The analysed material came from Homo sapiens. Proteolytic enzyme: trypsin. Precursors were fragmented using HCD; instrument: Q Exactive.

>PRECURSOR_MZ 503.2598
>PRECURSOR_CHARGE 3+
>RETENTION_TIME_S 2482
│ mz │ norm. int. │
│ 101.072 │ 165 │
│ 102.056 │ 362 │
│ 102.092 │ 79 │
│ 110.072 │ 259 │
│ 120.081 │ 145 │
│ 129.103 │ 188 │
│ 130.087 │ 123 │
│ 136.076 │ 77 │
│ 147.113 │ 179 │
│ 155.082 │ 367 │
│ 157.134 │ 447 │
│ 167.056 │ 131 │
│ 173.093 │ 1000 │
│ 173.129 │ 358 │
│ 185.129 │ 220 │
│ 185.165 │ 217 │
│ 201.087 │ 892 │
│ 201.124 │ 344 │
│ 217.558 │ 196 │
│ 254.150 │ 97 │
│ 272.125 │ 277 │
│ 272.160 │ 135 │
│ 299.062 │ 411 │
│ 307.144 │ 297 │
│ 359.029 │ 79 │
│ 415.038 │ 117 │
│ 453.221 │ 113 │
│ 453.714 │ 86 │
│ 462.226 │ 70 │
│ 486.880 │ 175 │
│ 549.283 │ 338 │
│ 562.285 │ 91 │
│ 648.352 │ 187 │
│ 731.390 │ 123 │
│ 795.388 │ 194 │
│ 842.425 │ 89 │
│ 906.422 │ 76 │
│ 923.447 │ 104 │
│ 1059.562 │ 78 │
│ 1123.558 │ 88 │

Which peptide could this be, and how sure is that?
AEAISLQM(ox)VK(gg)C(cam)K [99%]

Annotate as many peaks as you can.
101.072 is Imm-Q, 102.056 is Imm-E, 129.103 is y1-H2O, 130.087 is y1-NH3, 147.113 is y1, 157.134 is internal-AI-CO, 173.093 is a2, 173.129 is internal-IS-CO, 185.129 is internal-AI, 201.087 is b2, 201.124 is internal-IS, 254.150 is internal-AIS-H2O, 272.125 is b3, 272.160 is internal-AIS, 307.144 is y2, 453.714 is y6-NH3²⁺, 462.226 is y6²⁺, 549.283 is y3, 562.285 is y8²⁺, 648.352 is y4, 731.390 is y5-CH4SO, 795.388 is y5, 906.422 is y6-NH3, 923.447 is y6, 1059.562 is y8-CH4SO, 1123.558 is y8

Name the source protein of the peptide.
TBC1 domain family member 15 (TBC1D15, Q8TC07), residues 607 to 618.

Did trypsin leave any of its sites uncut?
Zero missed sites.